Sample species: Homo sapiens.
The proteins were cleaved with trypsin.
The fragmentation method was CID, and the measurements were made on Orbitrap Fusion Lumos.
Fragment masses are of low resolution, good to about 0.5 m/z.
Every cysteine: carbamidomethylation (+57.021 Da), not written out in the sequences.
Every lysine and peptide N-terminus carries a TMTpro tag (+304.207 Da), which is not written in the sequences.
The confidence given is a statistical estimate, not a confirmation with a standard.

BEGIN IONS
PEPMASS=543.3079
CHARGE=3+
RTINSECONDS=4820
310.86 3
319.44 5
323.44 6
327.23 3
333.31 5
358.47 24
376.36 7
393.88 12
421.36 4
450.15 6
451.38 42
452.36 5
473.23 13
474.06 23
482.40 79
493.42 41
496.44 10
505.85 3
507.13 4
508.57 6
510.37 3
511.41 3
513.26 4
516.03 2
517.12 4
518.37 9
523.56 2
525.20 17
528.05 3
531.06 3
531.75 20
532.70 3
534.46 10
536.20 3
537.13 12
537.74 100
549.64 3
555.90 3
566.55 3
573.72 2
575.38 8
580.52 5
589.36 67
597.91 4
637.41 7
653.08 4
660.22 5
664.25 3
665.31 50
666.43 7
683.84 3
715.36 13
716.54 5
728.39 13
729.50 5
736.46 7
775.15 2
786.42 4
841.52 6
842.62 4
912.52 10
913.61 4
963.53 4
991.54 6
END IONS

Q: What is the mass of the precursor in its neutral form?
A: It is 1626.902 Da, since (m/z − 1.00728) × 3 gives that value.

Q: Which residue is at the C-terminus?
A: Lysine, written K.

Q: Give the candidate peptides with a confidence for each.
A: NVFPDNWK, 0.98

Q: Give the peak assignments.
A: 482.40 [y_5²⁺] | 589.36 [b_7²⁺] | 665.31 [b_3] | 451.38 [y_1] | 473.23 [y_5-H2O²⁺] | 496.44 [b_6²⁺] | 518.37 [b_2] | 666.43 [b_3 isotope] | 991.54 [b_6] | 452.36 [y_1 isotope] | 963.53 [y_5] | 555.90 [y_6²⁺]

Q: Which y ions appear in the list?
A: y1, y5 and y6.

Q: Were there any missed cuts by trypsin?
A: None.

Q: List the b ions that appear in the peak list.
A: b2, b3, b6 and b7.

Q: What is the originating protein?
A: Serine/threonine-protein kinase 3 (STK3, Q13188), residues 423 to 430.